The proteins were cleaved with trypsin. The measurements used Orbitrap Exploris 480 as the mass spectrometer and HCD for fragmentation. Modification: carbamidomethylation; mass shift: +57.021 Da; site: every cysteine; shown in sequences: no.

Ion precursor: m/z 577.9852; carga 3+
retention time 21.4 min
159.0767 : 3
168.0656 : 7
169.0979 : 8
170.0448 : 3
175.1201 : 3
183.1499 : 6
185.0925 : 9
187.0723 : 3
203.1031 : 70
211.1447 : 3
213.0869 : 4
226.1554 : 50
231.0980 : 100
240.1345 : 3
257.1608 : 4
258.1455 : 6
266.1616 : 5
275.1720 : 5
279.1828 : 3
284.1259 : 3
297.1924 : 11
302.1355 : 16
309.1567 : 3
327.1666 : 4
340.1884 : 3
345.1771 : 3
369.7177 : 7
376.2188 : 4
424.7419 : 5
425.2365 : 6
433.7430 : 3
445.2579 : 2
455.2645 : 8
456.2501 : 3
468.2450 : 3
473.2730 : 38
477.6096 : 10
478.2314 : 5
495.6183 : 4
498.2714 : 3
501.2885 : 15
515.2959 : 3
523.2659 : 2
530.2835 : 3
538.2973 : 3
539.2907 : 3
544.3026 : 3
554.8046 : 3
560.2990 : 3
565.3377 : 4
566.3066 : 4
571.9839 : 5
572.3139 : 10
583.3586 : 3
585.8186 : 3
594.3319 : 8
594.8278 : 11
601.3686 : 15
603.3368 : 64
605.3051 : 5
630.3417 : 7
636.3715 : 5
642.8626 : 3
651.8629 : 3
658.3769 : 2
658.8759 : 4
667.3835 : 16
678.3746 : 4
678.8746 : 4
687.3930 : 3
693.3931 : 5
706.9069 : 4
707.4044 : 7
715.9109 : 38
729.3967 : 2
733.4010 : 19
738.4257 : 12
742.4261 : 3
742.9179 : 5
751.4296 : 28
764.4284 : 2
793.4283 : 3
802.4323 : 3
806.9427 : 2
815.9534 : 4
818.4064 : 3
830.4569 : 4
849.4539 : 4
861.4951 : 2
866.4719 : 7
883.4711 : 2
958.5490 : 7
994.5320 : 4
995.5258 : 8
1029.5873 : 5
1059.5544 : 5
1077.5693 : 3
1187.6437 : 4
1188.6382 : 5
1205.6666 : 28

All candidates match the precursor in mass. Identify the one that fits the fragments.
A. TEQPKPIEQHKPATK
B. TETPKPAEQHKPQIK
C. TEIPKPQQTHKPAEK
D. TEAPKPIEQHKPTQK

Option D: TEAPKPIEQHKPTQK. Matched b and y ion counts: 5 for A, 4 for B, 5 for C and 23 for D.

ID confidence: very strong, 99%
What each peak is:
internal AP 169.0979
internal PI-CO 183.1499
a(2) 203.1031
internal PI 211.1447
b(2)-H2O 213.0869
internal PK 226.1554
b(2) 231.0980
y(2)-H2O 257.1608
y(2)-NH3 258.1455
internal HK 266.1616
y(2) 275.1720
b(3)-H2O 284.1259
internal APK 297.1924
b(3) 302.1355
internal PTQ-H2O 309.1567
internal PTQ 327.1666
internal PIE 340.1884
y(6)++ 369.7177
y(3) 376.2188
y(7)-H2O++ 424.7419
y(7)-NH3++ 425.2365
y(4)-H2O 455.2645
y(4)-NH3 456.2501
internal PIEQ 468.2450
y(4) 473.2730
y(12)+++ 477.6096
y(8)++ 498.2714
y(13)+++ 501.2885
internal EQHK 523.2659
y(14)+++ 544.3026
y(9)++ 554.8046
internal PKPIE 565.3377
parent-H2O+++ 571.9839
parent-NH3+++ 572.3139
y(5)-H2O 583.3586
y(10)-H2O++ 594.3319
y(10)-NH3++ 594.8278
y(5) 601.3686
y(10)++ 603.3368
internal PIEQH 605.3051
b(11)++ 630.3417
y(11)-H2O++ 658.3769
y(11)-NH3++ 658.8759
y(11)++ 667.3835
b(12)++ 678.8746
internal PKPIEQ 693.3931
y(12)-H2O++ 706.9069
y(12)-NH3++ 707.4044
y(12)++ 715.9109
b(13)++ 729.3967
internal PIEQHK 733.4010
y(6) 738.4257
y(13)-H2O++ 742.4261
y(13)-NH3++ 742.9179
y(13)++ 751.4296
b(14)++ 793.4283
y(14)-H2O++ 806.9427
y(14)++ 815.9534
y(7)-NH3 849.4539
b(8) 866.4719
b(9) 994.5320
y(8) 995.5258
y(10)-H2O 1187.6437
y(10)-NH3 1188.6382
y(10) 1205.6666